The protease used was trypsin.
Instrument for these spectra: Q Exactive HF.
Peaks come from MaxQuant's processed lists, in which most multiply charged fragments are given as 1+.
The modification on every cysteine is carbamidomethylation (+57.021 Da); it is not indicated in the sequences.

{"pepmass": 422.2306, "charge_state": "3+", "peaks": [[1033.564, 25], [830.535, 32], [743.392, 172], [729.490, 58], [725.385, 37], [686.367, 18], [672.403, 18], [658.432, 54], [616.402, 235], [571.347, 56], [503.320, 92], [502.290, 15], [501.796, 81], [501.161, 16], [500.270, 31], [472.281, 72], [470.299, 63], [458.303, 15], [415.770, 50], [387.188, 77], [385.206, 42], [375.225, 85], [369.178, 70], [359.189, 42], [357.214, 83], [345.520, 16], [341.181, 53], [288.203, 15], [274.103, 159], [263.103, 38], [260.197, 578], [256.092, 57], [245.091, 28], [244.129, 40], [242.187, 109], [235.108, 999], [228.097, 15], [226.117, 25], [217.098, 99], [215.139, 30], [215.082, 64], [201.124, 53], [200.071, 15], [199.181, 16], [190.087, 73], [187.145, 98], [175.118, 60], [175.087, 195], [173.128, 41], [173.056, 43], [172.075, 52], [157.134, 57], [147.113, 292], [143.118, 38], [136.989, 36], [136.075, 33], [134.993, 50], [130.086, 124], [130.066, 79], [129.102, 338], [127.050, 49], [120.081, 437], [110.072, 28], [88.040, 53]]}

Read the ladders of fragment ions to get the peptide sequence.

Converting the precursor at m/z 422.2306 (3+) to neutral mass gives 1263.670 Da.

y series, reading in from the C-terminus, initial value water plus a proton (19.018):
y1 147.113: +128.095 = K
y2 260.197: +113.084 = L/I
y3 375.225: +115.028 = D
y4 503.320: +128.095 = K
y5 616.402: +113.082 = L/I
y6 729.490: +113.088 = L/I
y7 830.535: +101.045 = T
Spacing between the final y ion and MH+: 434.14 = an unassigned stretch

So far the sequence reads [434.14]TLLKDLK, with masses in place of the unread parts. L = Leu or Ile.

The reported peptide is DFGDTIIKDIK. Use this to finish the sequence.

- DFGD: calculated 434.144, observed 434.14
Its calculated mass is 1263.671 Da, and the precursor gives 1263.670.

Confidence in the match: near certain
Ion assignments: 235.108 a2, 260.197 y2, 120.081 Imm-F, 129.102 y1-H2O, 147.113 y1, 616.402 y5, 274.103 internal GDT, 130.086 y1-NH3, 242.187 y2-H2O, 187.145 internal TI-CO, 503.320 y4, 375.225 y3, 357.214 y3-H2O, 501.796 y9²⁺, 387.188 internal GDTI, 470.299 internal IIKD, 729.490 y6, 256.092 internal GDT-H2O, 88.040 a1, 415.770 y7²⁺, 173.056 internal GD, 244.129 internal KD, 263.103 b2, 830.535 y7, 215.139 internal TI, 245.091 b2-H2O